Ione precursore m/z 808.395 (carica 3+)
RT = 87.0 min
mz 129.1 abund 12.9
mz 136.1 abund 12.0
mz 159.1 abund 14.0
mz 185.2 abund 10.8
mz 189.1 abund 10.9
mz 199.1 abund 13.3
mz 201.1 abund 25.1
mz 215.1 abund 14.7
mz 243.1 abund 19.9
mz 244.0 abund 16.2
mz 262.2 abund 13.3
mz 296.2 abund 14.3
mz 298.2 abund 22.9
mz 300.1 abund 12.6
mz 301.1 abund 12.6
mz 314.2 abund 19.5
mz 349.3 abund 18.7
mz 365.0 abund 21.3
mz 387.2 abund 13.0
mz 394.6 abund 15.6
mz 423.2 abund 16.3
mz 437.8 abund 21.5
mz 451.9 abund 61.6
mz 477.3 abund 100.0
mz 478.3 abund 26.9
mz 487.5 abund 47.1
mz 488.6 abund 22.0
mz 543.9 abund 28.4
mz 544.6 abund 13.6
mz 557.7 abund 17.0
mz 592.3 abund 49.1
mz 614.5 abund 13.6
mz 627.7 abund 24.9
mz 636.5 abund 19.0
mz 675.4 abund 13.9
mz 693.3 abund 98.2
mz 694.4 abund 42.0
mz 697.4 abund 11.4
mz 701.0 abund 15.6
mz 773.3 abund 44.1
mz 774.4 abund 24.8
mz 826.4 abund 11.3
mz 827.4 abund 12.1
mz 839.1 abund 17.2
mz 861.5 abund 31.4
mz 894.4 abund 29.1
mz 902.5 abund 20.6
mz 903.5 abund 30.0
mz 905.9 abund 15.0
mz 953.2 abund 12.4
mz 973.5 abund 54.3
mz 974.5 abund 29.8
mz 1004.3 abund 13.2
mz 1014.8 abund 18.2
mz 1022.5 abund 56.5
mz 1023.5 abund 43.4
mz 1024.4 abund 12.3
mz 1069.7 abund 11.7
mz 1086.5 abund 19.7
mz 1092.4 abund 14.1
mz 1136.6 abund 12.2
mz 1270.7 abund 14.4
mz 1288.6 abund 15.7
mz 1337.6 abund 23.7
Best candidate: M[+15.9949]RIDQIEALDSIESITDGASSR (0.99)
Modifications: oxidation on M1 | Formula: C98H167N29O40S | Calculated mass: 2422.1646 Da | Share of listed intensity explained: 57% | Bond coverage: 12 of 21 | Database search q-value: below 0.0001 | Protein: Fatty acid synthase (MSMEI_4637, I7GCU8) | Organism: Mycolicibacterium smegmatis | Measured neutral mass: 2422.163 Da | Order not shown by the fragments: M1-I3, D4-I6, D10-S11, E13-I15, G18-A19, S21-R22
Ion assignments:
262.2  y2
349.3  y3
477.3  y5
592.3  y6
693.3  y7
1022.5  y10
1337.6  y13
1004.3  y19^2+
773.3  b6
387.2  b6^2+
902.5  b7
451.9  b7^2+
973.5  b8
487.5  b8^2+
1086.5  b9
543.9  b9^2+
1288.6  b11
675.4  y7-H2O
1270.7  b11-H2O
478.3  y5 isotope
694.4  y7 isotope
774.4  b6 isotope
974.5  b8 isotope
1023.5  y10 isotope

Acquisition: organism=Mycolicibacterium smegmatis. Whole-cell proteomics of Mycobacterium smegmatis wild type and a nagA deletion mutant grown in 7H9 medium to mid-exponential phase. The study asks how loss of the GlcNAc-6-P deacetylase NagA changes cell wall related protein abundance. Sample details: material: whole cells; medium: Middlebrook 7H9; time: mid-exponential phase (OD600 0.8); genotype: wild type. Protease for the digest: trypsin. Source instrument: Orbitrap Fusion. MS2 resolution: low (0.5 m/z tolerance).